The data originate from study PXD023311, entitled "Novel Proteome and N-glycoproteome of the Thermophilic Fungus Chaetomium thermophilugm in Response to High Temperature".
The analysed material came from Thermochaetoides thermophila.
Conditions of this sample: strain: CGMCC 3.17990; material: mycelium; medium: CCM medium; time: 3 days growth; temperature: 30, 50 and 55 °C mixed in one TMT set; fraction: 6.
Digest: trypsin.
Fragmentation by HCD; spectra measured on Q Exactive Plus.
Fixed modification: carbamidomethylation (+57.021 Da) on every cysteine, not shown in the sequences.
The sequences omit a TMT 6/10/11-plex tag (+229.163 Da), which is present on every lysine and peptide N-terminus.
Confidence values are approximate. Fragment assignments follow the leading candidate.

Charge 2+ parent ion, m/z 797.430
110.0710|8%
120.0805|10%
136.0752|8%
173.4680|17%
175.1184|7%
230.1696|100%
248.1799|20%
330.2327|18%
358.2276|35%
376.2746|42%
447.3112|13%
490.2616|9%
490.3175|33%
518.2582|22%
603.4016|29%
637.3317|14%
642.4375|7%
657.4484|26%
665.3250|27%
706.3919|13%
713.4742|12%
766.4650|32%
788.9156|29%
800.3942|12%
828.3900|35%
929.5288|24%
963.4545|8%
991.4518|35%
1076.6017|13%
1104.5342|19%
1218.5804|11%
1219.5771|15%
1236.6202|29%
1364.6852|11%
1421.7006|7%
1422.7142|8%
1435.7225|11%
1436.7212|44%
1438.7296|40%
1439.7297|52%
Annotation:
230.1696: whole tag
376.2746: y1
358.2276: b1
991.4518: b5
828.3900: b4
490.3175: y2
766.4650: y4
603.4016: y3
1236.6202: y7
788.9156: precursor-NH3++
665.3250: b3
929.5288: y5
518.2582: b2
1104.5342: b6
330.2327: a1
1219.5771: b7 isotope
637.3317: a3
1076.6017: y6
800.3942: a4
1218.5804: b7
120.0805: imm. F
490.2616: a2
136.0752: imm. Y
963.4545: a5
Sequence: QCFYYLNK
Conf.: 99%
Mods: only the fixed ones
Formula: C69[13C]8H114N14[15N]2O18S
Bonds covered: 7 of 7
Protein match: Squalene synthase (CTHT_0047830, G0SAU6)
Location: 44-51
Taxon: Chaetomium thermophilum
Precursor neutral mass: 1592.845 Da
Order taken from the database: none